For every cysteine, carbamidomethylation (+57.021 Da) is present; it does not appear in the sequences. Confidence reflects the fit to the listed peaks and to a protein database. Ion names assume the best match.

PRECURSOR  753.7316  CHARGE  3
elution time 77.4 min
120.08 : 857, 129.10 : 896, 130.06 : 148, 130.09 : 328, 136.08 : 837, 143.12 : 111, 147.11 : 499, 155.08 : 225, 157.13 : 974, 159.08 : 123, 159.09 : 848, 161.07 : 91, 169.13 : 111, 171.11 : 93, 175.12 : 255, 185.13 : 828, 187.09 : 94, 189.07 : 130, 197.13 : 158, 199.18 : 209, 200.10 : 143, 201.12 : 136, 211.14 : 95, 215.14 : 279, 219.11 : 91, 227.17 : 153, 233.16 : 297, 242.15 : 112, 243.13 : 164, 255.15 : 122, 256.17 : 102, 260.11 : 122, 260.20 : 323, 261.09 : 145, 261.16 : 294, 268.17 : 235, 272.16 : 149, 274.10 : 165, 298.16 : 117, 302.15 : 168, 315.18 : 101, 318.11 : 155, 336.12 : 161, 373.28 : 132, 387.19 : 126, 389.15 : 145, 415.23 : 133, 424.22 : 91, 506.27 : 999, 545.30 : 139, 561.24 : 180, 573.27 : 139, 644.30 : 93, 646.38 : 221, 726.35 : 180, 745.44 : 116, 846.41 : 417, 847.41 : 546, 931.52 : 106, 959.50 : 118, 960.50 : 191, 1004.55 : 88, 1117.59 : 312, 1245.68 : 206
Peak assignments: 157.13 a2+, 129.10 y1-H2O+, 159.09 W immonium, 185.13 b2+, 147.11 y1+, 130.09 y1-NH3+, 260.20 y2+, 1117.59 y10+, 646.38 y6+, 1245.68 y11+, 274.10 internal SAD, 318.11 internal GME, 389.15 internal AGME, 200.10 internal AAG, 573.27 b6+, 373.28 y3+, 387.19 internal SADI, 260.11 internal AGM, 745.44 y7+, 931.52 y8+, 256.17 b3+, 315.18 y6-NH3++
Top hit: LAAGMELAAWKGEWVSADIIK
Match probability: 99%
Next best: none in contention
Monoisotopic mass: 2258.1769 Da
Precursor mass error: -1.7 ppm
Share of listed intensity explained: 43%
Cleavages seen: 11 of 20
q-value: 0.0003
Source protein: Outer membrane hemin-binding protein A (TDE_2056, Q73L10)
Location: 35-55
Organism: Treponema denticola

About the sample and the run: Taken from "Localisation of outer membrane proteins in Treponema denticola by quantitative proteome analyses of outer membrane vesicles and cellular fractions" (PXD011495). The origin of the sample is Treponema denticola ATCC 35405. Sample details: strain: ATCC 35405. Digest: trypsin. What were the spectra measured on? Q Exactive.